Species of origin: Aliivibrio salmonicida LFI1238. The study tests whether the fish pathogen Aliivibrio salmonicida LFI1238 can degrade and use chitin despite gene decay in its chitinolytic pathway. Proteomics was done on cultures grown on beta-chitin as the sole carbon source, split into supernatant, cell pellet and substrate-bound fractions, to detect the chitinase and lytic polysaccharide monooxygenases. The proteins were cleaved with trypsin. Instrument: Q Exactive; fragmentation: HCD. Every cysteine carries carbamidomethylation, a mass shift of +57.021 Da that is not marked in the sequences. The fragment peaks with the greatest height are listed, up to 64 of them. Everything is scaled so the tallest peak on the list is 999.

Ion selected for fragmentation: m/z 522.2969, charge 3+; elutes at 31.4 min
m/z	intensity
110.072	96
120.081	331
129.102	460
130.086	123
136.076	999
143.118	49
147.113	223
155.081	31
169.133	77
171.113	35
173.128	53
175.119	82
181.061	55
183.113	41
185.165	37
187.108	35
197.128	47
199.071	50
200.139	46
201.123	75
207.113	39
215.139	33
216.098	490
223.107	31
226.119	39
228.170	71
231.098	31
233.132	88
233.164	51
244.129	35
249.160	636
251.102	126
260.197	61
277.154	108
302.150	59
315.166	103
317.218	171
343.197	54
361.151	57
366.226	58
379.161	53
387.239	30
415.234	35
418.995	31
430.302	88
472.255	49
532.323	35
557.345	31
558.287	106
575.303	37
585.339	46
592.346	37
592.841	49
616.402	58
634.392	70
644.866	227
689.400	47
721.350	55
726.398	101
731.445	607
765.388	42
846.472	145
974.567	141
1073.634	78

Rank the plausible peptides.
LYSQVKDPGFLGLK (99%)

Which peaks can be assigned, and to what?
{"immonium Y": 136.076, "a2": 249.160, "y7": 731.445, "int. SQ": 216.098, "y1-H2O": 129.102, "immonium F": 120.081, "y12++": 644.866, "y1": 147.113, "y3": 317.218, "y8": 846.472, "y9": 974.567, "int. YS": 251.102, "y1-NH3": 130.086, "b2": 277.154, "int. SQV": 315.166, "y13++": 726.398, "y4": 430.302, "y10": 1073.634, "int. VK": 228.170, "y6": 634.392, "y2": 260.197, "int. PGF": 302.150, "y7++": 366.226, "int. YSQ-H2O": 361.151, "int. VKD": 343.197, "int. YSQ": 379.161, "int. LG-CO": 143.118, "int. PGFLG": 472.255, "y11-NH3++": 592.841, "int. PGFLGL": 585.339, "y11-H2O++": 592.346, "int. KD": 244.129, "int. LG": 171.113, "int. PGFL": 415.234, "int. PG": 155.081, "int. YS-CO": 223.107}

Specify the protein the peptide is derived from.
FAD dependent oxidoreductase (VSAL_I1514, B6EL99), residues 170 to 183.

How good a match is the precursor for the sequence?
Referenced to the computed m/z of 522.2960, the error is +1.8 ppm.

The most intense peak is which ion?
The annotation at m/z 136.076 is immonium Y, which stands for the immonium ion of tyrosine.